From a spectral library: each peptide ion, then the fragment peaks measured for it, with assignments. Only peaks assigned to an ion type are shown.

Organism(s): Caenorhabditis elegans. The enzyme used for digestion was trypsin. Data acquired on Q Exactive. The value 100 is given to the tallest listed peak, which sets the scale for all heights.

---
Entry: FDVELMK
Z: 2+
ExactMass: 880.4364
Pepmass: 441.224
mz: [72.082,86.097,120.081,129.102,235.108,263.103,278.153,344.143,362.170,391.237,432.219,457.228,502.266,520.278,619.349,734.373]
rel: [20,32,100,16,14,13,9,5,6,7,9,4,2,5,9,8]
assignment: ["Imm-V","Imm-L/I","Imm-F","y1-H2O","a2","b2","y2","internal DVE","b3","y3","prec-H2O^2+","internal DVEL","y4-H2O","y4","y5","y6"]
Posterior probability: 99%

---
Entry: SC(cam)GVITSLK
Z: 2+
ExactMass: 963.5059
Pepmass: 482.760
mz: [72.081,86.097,129.102,248.069,260.197,305.091,448.276,561.358,717.454]
rel: [38,100,41,15,4,5,13,14,25]
assignment: ["Imm-V","Imm-L/I","y1-H2O","b2","y2","b3","y4","y5","y7"]
Posterior probability: 99%